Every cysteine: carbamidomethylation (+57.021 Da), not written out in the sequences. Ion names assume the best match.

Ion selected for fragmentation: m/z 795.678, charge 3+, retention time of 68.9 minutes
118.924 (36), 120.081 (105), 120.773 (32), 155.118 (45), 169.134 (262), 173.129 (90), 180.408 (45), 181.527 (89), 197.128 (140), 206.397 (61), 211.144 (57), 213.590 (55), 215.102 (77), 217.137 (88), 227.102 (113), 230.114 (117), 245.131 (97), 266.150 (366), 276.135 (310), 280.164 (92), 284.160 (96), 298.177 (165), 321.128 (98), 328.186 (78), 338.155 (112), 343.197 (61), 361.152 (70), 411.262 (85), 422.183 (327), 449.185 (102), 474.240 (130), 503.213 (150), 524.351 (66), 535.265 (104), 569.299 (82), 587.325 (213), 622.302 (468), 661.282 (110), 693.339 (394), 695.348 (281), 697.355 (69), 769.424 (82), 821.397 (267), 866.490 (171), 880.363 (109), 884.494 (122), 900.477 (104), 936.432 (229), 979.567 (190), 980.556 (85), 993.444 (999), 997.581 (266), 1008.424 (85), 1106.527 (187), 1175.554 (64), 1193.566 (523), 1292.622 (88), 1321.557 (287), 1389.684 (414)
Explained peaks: 880.363 [y8] | 1008.424 [y9 +Q] | 1321.557 [y12 +PSE] | 661.282 [y12²⁺] | 321.128 [b2 +(ac)-MF] | 449.185 [b3 +Q] | 120.081 [Imm-F]
Hits:
  (ac)-MFQIPEFEPSEQEDSSSAER 0.90
PTMs: acetylation on the N-terminus; Theoretical neutral mass: 2384.0114 Da; Bonds covered: 5 of 19; Order taken from the database: M1-F2, I4-E8, P9-E11, E13-R20

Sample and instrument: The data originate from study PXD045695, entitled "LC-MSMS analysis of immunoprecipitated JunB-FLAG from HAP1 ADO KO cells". Species of origin: Homo sapiens. The study asks whether N-terminal cysteine proteins are acetylated by NatA or oxidised by the oxygen-sensing enzyme ADO. Here, FLAG-tagged JunB was immunoprecipitated from ADO knockout HAP1 cells treated with control siRNA or siRNA against NAA10 or NAA20, with two biological replicates each. The JunB N-terminal acetylation status was then determined by LC-MS/MS. The sample: strain: HAP1; material: cells; genotype: ADO knockout, transfected with JUNB-FLAG plasmid; health: chronic myelogenous leukemia derived cell line; treatment: non-targeting control siRNA; dose: 25 nM siRNA; medium: IMDM; extract: JUNB-FLAG immunoprecipitation (Flag-Trap), Arg-C digest. Acquisition details: instrument Orbitrap Eclipse, fragmentation HCD.